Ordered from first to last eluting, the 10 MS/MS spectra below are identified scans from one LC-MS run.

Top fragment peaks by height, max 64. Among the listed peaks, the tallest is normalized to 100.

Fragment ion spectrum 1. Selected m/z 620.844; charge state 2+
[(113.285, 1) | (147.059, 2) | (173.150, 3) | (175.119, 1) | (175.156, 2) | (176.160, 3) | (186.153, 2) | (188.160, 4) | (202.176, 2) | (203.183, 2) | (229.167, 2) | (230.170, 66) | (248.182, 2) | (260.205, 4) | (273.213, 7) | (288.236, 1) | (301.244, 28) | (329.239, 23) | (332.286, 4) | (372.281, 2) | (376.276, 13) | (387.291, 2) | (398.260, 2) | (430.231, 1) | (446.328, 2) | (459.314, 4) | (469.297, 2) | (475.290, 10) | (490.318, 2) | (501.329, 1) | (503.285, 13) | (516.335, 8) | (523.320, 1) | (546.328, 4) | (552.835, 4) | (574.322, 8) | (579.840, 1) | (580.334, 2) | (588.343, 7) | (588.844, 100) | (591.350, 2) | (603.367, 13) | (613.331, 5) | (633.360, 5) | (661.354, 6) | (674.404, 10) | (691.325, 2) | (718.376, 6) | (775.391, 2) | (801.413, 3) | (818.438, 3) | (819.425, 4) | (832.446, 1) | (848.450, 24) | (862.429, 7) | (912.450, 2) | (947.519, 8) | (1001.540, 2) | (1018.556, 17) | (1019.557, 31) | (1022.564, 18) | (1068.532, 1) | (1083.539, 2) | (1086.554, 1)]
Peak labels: 376.276 (y1+ +K[+229.1629]) | 580.334 (y3+ +GM[+15.9949]) | 912.450 (y6+ +C[+71.0371]AS) | 329.239 (b1+ +[+229.1629]-V) | 503.285 (b2+ +C[+71.0371]) | 574.322 (b3+ +A) | 661.354 (b4+ +S) | 718.376 (b5+ +G) | 459.314 (y2-CH4SO+) | 516.335 (y3-CH4SO+) | 603.367 (y4-CH4SO+) | 674.404 (y5-CH4SO+) | 848.450 (y6-CH4SO+) | 801.413 (b6-CH4SO+) | 301.244 (a1+) | 475.290 (a2+) | 546.328 (a3+) | 633.360 (a4+) | 588.844 (parent-CH4SO++) | 230.170 (whole tag)
Best hit: [+229.1629]-VC[+71.0371]ASGM[+15.9949]K[+229.1629]
Probability correct: 90%
Protein's organism: Homo sapiens

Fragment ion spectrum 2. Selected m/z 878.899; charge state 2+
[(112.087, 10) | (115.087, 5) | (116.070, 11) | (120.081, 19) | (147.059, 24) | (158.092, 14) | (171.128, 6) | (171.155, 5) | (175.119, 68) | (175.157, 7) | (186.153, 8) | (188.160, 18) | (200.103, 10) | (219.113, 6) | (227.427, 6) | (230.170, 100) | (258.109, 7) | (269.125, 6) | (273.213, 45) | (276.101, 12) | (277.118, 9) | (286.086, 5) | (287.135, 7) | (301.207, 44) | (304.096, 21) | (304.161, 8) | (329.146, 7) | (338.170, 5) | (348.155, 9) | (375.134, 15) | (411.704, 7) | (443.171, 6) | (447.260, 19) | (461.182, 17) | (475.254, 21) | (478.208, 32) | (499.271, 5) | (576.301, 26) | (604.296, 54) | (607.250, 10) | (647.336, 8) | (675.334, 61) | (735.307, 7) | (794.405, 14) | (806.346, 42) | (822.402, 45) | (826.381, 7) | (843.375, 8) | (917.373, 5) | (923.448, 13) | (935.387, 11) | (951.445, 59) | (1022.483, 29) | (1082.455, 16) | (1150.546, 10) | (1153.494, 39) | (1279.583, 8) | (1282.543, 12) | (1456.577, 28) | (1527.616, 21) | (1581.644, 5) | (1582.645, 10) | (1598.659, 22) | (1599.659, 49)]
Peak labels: 175.119 (y1+ +R) | 304.161 (y2+ +E) | 478.208 (y3+ +C[+71.0371]) | 607.250 (y4+ +E) | 735.307 (y5+ +Q) | 806.346 (y6+ +A) | 935.387 (y7+ +E) | 1082.455 (y8+ +F) | 1153.494 (y9+ +A) | 1282.543 (y10+ +E) | 1456.577 (y11+ +C[+71.0371]) | 301.207 (b1+ +[+229.1629]-A) | 475.254 (b2+ +C[+71.0371]) | 604.296 (b3+ +E) | 675.334 (b4+ +A) | 822.402 (b5+ +F) | 951.445 (b6+ +E) | 1022.483 (b7+ +A) | 1150.546 (b8+ +Q) | 1279.583 (b9+ +E) | 158.092 (y1-NH3+) | 287.135 (y2-NH3+) | 461.182 (y3-NH3+) | 917.373 (y7-H2O+) | 273.213 (a1+) | 447.260 (a2+) | 576.301 (a3+) | 647.336 (a4+) | 794.405 (a5+) | 923.448 (a6+) | 200.103 (internal AQ) | 219.113 (internal AF) | 258.109 (internal QE) | 276.101 (internal C[+71.0371]E-CO) | 277.118 (internal FE) | 286.086 (internal C[+71.0371]E-H2O) | 304.096 (internal C[+71.0371]E) | 329.146 (internal EAQ) | 348.155 (internal EAF) | 375.134 (internal C[+71.0371]EA) | 112.087 (imm. R-NH3) | 120.081 (imm. F) | 230.170 (whole tag)
Best hit: [+229.1629]-AC[+71.0371]EAFEAQEC[+71.0371]ER
Probability correct: 90%
Protein's organism: Homo sapiens

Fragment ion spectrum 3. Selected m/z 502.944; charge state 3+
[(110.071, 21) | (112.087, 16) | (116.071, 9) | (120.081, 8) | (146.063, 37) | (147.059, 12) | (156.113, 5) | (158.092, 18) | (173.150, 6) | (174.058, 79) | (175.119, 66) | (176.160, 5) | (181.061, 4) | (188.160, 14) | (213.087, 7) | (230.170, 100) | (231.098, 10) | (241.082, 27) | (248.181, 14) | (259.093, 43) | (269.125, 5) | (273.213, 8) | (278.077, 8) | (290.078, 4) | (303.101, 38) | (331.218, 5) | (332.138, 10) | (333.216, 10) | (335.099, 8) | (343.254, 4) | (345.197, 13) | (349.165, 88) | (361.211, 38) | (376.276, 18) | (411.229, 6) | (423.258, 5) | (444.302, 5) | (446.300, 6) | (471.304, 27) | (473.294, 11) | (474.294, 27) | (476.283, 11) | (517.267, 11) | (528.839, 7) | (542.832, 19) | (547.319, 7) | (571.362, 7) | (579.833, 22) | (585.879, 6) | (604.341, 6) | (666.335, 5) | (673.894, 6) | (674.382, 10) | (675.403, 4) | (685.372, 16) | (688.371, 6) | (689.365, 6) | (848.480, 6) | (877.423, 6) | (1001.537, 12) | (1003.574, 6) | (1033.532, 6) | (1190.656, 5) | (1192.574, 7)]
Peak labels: 175.119 (y1+ +R) | 349.165 (y2+ +C[+71.0371]) | 411.229 (y4++ +K[+229.1629]D) | 1033.532 (y6+ +PD) | 517.267 (y6++) | 361.211 (b1+ +[+229.1629]-M) | 474.294 (b2+ +L) | 579.833 (b6++) | 158.092 (y1-NH3+) | 332.138 (y2-NH3+) | 333.216 (a1+) | 446.300 (a2+) | 685.372 (internal PDK[+229.1629]D) | 112.087 (imm. R-NH3) | 230.170 (whole tag)
Best hit: [+229.1629]-MLPDK[+229.1629]DC[+71.0371]R
Probability correct: 90%
Protein's organism: Homo sapiens

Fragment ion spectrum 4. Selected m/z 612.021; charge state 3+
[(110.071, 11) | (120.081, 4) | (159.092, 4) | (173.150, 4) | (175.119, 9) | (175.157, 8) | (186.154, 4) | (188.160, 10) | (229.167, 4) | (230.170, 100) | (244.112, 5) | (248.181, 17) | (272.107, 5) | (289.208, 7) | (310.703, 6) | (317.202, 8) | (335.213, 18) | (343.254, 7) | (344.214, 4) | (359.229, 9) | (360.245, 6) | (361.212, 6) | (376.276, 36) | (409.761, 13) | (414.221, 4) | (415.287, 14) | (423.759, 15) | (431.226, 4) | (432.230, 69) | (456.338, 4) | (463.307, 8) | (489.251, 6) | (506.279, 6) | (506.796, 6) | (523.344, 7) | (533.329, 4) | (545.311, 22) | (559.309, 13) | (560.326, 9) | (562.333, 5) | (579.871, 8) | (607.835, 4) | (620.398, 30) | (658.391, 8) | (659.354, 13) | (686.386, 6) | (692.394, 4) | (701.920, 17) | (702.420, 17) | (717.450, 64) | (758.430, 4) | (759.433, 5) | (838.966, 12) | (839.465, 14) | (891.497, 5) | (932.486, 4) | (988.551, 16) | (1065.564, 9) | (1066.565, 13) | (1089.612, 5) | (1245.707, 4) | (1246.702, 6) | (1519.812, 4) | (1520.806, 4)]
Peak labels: 376.276 (y1+ +K[+229.1629]) | 523.344 (y2+ +F) | 620.398 (y3+ +P) | 310.703 (y3++) | 717.450 (y4+ +P) | 359.229 (y4++) | 891.497 (y5+ +C[+71.0371]) | 988.551 (y6+ +P) | 701.920 (y8++ +GK[+229.1629]) | 759.433 (y9++ +D) | 317.202 (b1+ +[+229.1629]-S) | 432.230 (b2+ +D) | 489.251 (b3+ +G) | 423.759 (b4++ +K[+229.1629]) | 559.309 (b6++ +PC[+71.0371]) | 607.835 (b7++ +P) | 414.221 (b2-H2O+) | 289.208 (a1+) | 244.112 (internal PC[+71.0371]-CO) | 272.107 (internal PC[+71.0371]) | 415.287 (internal GK[+229.1629]) | 686.386 (internal GK[+229.1629]PC[+71.0371]) | 120.081 (imm. F) | 230.170 (whole tag) | 702.420 (y8++ iso1)
Best hit: [+229.1629]-SDGK[+229.1629]PC[+71.0371]PPFK[+229.1629]
Probability correct: 90%
Protein's organism: Homo sapiens

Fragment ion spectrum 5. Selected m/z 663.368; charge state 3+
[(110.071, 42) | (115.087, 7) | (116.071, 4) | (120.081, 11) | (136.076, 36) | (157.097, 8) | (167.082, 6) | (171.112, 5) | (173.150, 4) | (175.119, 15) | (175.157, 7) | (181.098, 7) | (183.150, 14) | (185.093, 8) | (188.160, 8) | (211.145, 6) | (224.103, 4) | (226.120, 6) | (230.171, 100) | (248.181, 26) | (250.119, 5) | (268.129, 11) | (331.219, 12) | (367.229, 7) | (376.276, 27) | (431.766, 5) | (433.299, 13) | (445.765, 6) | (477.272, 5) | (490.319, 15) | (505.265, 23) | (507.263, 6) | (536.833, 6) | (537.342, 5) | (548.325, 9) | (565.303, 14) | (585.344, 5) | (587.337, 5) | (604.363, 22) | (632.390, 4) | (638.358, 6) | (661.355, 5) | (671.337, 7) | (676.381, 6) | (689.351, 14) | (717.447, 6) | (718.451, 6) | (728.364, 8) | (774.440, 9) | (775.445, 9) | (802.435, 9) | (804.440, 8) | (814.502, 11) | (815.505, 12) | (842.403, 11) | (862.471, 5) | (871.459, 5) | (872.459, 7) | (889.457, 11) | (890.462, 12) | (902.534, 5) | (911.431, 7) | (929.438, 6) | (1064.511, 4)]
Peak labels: 376.276 (y1+ +K[+229.1629]) | 490.319 (y2+ +N) | 604.363 (y3+ +N) | 717.447 (y4+ +L) | 814.502 (y5+ +P) | 331.219 (b1+ +[+229.1629]-T) | 505.265 (b2+ +C[+71.0371]) | 689.351 (b4+ +PS) | 802.435 (b5+ +L) | 587.337 (y3-NH3+) | 671.337 (b4-H2O+) | 871.459 (b6-H2O+) | 477.272 (a2+) | 661.355 (a4+) | 774.440 (a5+) | 230.171 (whole tag) | 815.505 (y5+ iso1)
Best hit: [+229.1629]-TC[+71.0371]PSLSPTSPLNNK[+229.1629]
Probability correct: 90%
Protein's organism: Homo sapiens

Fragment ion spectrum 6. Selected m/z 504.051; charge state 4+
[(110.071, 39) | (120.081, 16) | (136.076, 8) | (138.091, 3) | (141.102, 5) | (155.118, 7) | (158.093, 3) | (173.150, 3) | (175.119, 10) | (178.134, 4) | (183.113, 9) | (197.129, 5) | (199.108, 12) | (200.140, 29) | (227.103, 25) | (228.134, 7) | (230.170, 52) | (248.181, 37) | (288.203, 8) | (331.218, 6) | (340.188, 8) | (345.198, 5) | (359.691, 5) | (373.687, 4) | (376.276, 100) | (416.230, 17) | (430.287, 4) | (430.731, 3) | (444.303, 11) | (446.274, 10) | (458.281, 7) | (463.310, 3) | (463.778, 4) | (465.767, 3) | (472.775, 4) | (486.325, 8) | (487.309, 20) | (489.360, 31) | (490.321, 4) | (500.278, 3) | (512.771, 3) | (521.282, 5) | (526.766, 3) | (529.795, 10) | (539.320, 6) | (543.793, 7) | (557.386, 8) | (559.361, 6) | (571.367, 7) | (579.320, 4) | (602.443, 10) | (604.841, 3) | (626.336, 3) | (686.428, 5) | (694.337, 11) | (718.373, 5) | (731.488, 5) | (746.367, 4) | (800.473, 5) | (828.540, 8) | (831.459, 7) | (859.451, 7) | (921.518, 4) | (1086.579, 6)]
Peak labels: 376.276 (y1+ +K[TMT6plex]) | 489.360 (y2+ +I) | 602.443 (y3+ +L) | 731.488 (y4+ +E) | 828.540 (y5+ +P) | 1086.579 (b7+) | 543.793 (b7++) | 340.188 (internal PEL) | 110.071 (imm. H) | 136.076 (imm. Y) | 230.170 (whole tag)
Best hit: [TMT6plex]-NLLESYHVPELIK[TMT6plex]
Probability correct: 99%
Bonds covered: 6 of 12
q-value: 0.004
Protein's organism: Homo sapiens
Order not shown by the fragments: N1-H7

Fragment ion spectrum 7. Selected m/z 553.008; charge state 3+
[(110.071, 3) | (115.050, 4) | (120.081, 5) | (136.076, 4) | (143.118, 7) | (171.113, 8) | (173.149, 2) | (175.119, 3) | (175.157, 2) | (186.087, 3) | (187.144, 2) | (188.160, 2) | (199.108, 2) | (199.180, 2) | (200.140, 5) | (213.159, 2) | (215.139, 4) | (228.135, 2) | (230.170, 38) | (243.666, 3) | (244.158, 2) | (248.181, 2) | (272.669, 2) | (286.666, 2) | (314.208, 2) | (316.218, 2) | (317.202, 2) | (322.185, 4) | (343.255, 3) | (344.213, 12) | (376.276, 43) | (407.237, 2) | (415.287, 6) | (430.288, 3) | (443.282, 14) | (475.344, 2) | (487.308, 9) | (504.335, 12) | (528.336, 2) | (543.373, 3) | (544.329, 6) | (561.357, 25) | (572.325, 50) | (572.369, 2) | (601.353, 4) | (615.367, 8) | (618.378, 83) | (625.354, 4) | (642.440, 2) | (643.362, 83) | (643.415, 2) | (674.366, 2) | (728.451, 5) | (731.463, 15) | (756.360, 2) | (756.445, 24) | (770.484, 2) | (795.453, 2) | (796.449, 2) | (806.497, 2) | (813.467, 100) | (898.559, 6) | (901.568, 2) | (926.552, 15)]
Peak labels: 376.276 (y1+ +K[TMT6plex]) | 504.335 (y2+ +Q) | 561.357 (y3+ +G) | 618.378 (y4+ +G) | 731.463 (y5+ +L) | 901.568 (y7+ +GL) | 344.213 (b1+ +[TMT6plex]-N) | 443.282 (b2+ +V) | 572.325 (b3+ +E) | 643.362 (b4+ +A) | 756.445 (b5+ +I) | 813.467 (b6+ +G) | 926.552 (b7+ +L) | 487.308 (y2-NH3+) | 244.158 (y2-NH3++) | 272.669 (y3-NH3++) | 601.353 (y4-NH3+) | 625.354 (b4-H2O+) | 795.453 (b6-H2O+) | 316.218 (a1+) | 415.287 (a2+) | 544.329 (a3+) | 615.367 (a4+) | 728.451 (a5+) | 898.559 (a7+) | 115.050 (internal GG) | 143.118 (internal IG-CO) | 171.113 (internal IG) | 186.087 (internal GQ) | 228.135 (internal LGG) | 230.170 (whole tag)
Best hit: [TMT6plex]-NVEAIGLLGGQK[TMT6plex]
Probability correct: 99%
Bonds covered: 11 of 11
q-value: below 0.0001
Protein's organism: Homo sapiens
Order not shown by the fragments: none

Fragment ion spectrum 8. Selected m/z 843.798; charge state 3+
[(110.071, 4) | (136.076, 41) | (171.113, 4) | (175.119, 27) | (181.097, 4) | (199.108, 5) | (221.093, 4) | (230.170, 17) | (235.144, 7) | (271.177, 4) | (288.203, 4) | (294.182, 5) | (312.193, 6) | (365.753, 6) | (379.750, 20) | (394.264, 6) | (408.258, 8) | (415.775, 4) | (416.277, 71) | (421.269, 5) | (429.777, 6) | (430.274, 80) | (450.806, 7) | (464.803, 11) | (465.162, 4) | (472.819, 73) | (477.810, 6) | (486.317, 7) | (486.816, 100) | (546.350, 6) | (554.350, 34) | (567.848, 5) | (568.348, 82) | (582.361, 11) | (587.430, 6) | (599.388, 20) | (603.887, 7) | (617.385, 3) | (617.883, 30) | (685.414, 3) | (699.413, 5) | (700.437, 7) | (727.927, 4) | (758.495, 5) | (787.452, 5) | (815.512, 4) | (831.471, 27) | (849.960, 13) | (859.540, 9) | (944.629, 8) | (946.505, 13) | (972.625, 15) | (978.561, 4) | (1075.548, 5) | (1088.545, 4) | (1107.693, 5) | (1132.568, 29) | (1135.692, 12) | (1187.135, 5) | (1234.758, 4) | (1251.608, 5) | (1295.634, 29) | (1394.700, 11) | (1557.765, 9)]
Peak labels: 175.119 (y1+ +R) | 288.203 (y2+ +L) | 599.388 (y5+ +PTL) | 700.437 (y6+ +T) | 831.471 (y7+ +M) | 946.505 (y8+ +D) | 1075.548 (y9+ +E) | 1132.568 (y10+ +G) | 1295.634 (y11+ +Y) | 1394.700 (y12+ +V) | 1557.765 (y13+ +Y) | 587.430 (b1+ +[TMT6plex]-K[TMT6plex]) | 758.495 (b3+ +GN) | 379.750 (b3++) | 859.540 (b4+ +T) | 430.274 (b4++) | 972.625 (b5+ +L) | 486.816 (b5++) | 1135.692 (b6+ +Y) | 568.348 (b6++) | 1234.758 (b7+ +V) | 617.883 (b7++) | 699.413 (b8++ +Y) | 727.927 (b9++ +G) | 849.960 (b11++ +ED) | 271.177 (y2-NH3+) | 582.361 (y5-NH3+) | 421.269 (b4-H2O++) | 477.810 (b5-H2O++) | 944.629 (a5+) | 1107.693 (a6+) | 171.113 (internal TP-CO) | 181.097 (internal TP-H2O) | 199.108 (internal TP) | 221.093 (internal YG) | 294.182 (internal PTL-H2O) | 312.193 (internal PTL) | 465.162 (internal YGED) | 136.076 (imm. Y) | 230.170 (whole tag)
Best hit: [TMT6plex]-K[TMT6plex]GNTLYVYGEDMTPTLLR
Probability correct: 99%
Bonds covered: 14 of 17
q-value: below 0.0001
Protein's organism: Homo sapiens
Order not shown by the fragments: G2-N3, P14-L16

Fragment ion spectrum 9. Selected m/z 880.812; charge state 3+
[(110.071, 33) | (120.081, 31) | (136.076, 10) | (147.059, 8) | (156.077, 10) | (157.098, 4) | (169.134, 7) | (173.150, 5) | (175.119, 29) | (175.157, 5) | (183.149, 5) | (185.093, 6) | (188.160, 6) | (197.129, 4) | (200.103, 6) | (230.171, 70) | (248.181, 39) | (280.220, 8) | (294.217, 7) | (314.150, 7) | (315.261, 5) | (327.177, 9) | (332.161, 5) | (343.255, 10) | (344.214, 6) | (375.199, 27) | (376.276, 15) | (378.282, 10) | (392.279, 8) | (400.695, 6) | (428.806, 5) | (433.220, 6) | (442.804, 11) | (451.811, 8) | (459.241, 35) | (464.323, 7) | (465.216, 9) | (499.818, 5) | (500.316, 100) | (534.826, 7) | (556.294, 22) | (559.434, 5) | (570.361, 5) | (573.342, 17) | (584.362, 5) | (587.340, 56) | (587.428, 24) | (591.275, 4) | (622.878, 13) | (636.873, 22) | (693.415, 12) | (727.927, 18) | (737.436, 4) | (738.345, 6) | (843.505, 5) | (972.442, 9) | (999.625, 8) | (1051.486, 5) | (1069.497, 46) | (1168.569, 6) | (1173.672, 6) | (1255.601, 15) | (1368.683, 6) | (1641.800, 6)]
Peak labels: 175.119 (y1+ +R) | 375.199 (y3+ +AE) | 591.275 (y5+ +TD) | 738.345 (y6+ +F) | 972.442 (y8+ +SF) | 1069.497 (y9+ +P) | 1168.569 (y10+ +V) | 1255.601 (y11+ +S) | 1368.683 (y12+ +I) | 1641.800 (y14+ +C[+71.0371]V) | 587.428 (b1+ +[+229.1629]-K[+229.1629]) | 294.217 (b1++) | 392.279 (b3++ +PV) | 442.804 (b4++ +T) | 999.625 (b5+ +D) | 500.316 (b5++) | 1173.672 (b6+ +C[+71.0371]) | 587.340 (b6++) | 636.873 (b7++ +V) | 693.415 (b8++ +I) | 1051.486 (y9-H2O+) | 727.927 (b9-H2O++) | 559.434 (a1+) | 157.098 (internal PS-CO) | 169.134 (internal PV-CO) | 185.093 (internal PS) | 197.129 (internal PV) | 314.150 (internal PSF-H2O) | 332.161 (internal PSF) | 120.081 (imm. F) | 230.171 (whole tag)
Best hit: [+229.1629]-K[+229.1629]PVTDC[+71.0371]VISVPSFFTDAER
Probability correct: 90%
Protein's organism: Homo sapiens

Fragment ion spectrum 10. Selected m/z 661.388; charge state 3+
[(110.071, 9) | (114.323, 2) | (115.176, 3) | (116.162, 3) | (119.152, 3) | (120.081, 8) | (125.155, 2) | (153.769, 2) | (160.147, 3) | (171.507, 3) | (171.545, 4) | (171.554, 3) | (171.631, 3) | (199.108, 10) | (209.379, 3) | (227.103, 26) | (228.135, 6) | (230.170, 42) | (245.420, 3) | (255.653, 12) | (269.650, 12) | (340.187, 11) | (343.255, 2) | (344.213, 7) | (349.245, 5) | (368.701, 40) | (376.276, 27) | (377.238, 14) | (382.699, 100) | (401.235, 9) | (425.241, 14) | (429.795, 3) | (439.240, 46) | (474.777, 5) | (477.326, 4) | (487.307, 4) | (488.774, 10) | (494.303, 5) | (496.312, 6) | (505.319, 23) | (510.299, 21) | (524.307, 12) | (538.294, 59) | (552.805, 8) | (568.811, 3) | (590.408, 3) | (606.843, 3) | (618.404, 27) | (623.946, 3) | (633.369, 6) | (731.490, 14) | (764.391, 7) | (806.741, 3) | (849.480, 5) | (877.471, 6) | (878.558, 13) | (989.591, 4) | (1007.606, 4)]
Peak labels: 376.276 (y1+ +K[TMT6plex]) | 505.319 (y2+ +E) | 618.404 (y3+ +L) | 731.490 (y4+ +L) | 878.558 (y5+ +F) | 344.213 (b1+ +[TMT6plex]-N) | 401.235 (b2+ +G) | 538.294 (b3+ +H) | 269.650 (b3++) | 764.391 (b5+ +PE) | 382.699 (b5++) | 877.471 (b6+ +I) | 439.240 (b6++) | 488.774 (b7++ +V) | 552.805 (b8++ +Q) | 487.307 (y2-H2O+) | 989.591 (y6-NH3+) | 510.299 (a3+) | 849.480 (a6+) | 199.108 (internal PE-CO) | 227.103 (internal PE) | 228.135 (internal VQ) | 340.187 (internal PEI) | 110.071 (imm. H) | 120.081 (imm. F) | 230.170 (whole tag)
Best hit: [TMT6plex]-NGHPEIVQFLLEK[TMT6plex]
Probability correct: 99%
Bonds covered: 11 of 12
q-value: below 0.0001
Protein's organism: Homo sapiens
Order not shown by the fragments: P4-E5

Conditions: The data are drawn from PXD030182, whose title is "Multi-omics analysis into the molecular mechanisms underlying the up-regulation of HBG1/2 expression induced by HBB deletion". The sample material stems from Homo sapiens. Recorded for this sample: strain: HUDEP2; material: cells; mixed conditions: wild type and HBB knockout. Proteins were proteolysed with trypsin. The instrument was LTQ Orbitrap, and the fragmentation method was HCD.